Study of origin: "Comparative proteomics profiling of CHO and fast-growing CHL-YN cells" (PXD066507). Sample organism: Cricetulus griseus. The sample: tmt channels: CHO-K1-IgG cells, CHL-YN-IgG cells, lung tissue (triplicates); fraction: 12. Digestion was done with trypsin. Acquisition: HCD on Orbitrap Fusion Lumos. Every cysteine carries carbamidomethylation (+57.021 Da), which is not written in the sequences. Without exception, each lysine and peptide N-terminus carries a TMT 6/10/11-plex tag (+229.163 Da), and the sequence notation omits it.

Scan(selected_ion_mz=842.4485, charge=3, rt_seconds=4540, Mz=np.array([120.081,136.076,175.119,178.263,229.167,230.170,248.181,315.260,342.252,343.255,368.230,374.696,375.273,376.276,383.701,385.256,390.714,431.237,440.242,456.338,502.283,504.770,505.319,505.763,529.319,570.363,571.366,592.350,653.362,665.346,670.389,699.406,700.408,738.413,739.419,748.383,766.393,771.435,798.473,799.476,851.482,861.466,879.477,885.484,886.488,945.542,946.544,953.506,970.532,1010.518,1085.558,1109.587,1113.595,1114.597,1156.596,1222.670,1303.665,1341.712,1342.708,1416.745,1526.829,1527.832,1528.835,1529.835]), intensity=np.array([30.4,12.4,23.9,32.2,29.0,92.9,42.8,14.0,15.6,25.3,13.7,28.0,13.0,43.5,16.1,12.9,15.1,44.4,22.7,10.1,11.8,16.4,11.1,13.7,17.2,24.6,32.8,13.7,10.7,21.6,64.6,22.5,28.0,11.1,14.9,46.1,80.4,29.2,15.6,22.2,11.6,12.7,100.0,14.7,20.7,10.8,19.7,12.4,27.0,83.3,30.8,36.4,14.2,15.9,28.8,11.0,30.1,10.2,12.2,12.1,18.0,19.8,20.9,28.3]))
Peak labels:
175.119 → y1 +R
385.256 → y3 +PI
670.389 → y6 +PTS
771.435 → y7 +T
970.532 → y9 +QA
1085.558 → y10 +D
1156.596 → y11 +A
1303.665 → y12 +F
1416.745 → y13 +L
502.283 → b4
665.346 → b5 +Y
766.393 → b6 +T
879.477 → b7 +I
1010.518 → b8 +M
1109.587 → b9 +V
1222.670 → b10 +L
368.230 → y3-NH3
653.362 → y6-NH3
953.506 → y9-NH3
748.383 → b6-H2O
861.466 → b7-H2O
851.482 → a7
120.081 → imm(F)
136.076 → imm(Y)
230.170 → whole tag
First choice: GAGSYTIMVLFADQATPTSPIR
How sure: confident, 99%
Other candidates: nothing close
Monoisotopic mass: 2524.3199 Da
Mass error: +1.5 ppm
Bond coverage: 14 of 21
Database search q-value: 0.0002
Order taken from the database: G1-S4, Q14-A15, P17-S19, P20-I21
Further peaks fit a co-eluting peptide: LLDEVFFSEK (2+), giving y1 376.276, b2 456.338, y2 505.319, b3 571.366, y3 592.350, b4 700.408, y4 739.419, b5 799.476, y5 886.488, b6 946.544, y7 1114.597, y9 1342.708